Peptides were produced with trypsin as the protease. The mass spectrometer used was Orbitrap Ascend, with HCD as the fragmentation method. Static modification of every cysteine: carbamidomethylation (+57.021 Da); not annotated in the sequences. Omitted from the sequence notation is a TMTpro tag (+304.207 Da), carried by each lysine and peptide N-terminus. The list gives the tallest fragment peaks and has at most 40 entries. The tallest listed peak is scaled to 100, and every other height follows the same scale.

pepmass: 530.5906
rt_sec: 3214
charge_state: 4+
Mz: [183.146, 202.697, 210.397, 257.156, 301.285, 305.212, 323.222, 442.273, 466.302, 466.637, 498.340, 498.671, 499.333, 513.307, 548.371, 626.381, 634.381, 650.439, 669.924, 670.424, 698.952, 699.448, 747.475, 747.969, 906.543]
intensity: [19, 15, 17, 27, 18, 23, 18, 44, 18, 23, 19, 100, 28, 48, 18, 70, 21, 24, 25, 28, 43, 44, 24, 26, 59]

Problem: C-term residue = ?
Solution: K (lysine).

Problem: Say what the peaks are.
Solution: y6^2 = 650.439, y7^2 = 698.952, y7^3 = 466.302, y8^2 = 747.475, y8^3 = 498.671, b1 = 442.273, b2 = 513.307, b2^2 = 257.156, b3 = 626.381, cleaved tag = 305.212, y7^3 13C = 466.637, y7^2 13C = 699.448

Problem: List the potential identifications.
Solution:
1) HALPPGFVLKK 98%